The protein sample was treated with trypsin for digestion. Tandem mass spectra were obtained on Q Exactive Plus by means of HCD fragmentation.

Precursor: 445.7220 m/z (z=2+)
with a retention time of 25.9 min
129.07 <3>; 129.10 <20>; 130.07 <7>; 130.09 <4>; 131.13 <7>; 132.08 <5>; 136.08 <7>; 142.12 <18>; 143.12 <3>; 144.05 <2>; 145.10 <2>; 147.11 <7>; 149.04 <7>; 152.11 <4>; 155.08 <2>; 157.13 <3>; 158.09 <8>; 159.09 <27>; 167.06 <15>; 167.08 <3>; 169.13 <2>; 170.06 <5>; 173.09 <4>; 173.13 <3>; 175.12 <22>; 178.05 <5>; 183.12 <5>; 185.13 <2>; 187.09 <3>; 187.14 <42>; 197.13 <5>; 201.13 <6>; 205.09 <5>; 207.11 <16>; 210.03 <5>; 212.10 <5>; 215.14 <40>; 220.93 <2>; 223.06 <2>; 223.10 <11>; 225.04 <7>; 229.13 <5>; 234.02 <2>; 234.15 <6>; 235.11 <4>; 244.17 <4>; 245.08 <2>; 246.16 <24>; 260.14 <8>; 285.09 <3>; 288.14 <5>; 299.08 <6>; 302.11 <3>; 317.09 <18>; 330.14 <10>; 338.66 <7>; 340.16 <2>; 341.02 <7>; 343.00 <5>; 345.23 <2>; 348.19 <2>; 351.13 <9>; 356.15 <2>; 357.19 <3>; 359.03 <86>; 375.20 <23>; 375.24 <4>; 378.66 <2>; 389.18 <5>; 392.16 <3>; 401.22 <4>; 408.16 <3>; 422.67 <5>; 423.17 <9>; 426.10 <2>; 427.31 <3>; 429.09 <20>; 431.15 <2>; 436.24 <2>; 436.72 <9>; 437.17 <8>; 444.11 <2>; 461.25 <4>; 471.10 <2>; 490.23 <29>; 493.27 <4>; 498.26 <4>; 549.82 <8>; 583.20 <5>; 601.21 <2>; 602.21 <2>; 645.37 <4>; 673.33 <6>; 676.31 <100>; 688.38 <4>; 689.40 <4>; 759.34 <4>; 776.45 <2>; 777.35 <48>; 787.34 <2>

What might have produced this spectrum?
  ITWDEAR (prob. 0.99)

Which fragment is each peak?
m/z 158.09: y1-NH3
m/z 159.09: immonium W
m/z 175.12: y1
m/z 187.14: a2
m/z 197.13: b2-H2O
m/z 215.14: b2
m/z 229.13: y2-NH3
m/z 245.08: internal DE
m/z 246.16: y2
m/z 260.14: internal TW-CO
m/z 288.14: internal TW
m/z 302.11: internal WD
m/z 330.14: y5-NH3++
m/z 338.66: y5++
m/z 357.19: y3-H2O
m/z 375.20: y3
m/z 389.18: y6++
m/z 401.22: b3
m/z 431.15: internal WDE
m/z 436.72: prec-H2O++
m/z 490.23: y4
m/z 676.31: y5
m/z 759.34: y6-H2O
m/z 777.35: y6

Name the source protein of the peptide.
Calcium-binding protein 4a (cbpD1, Q54RF4), residues 105 to 111 (shared; other genes: 1).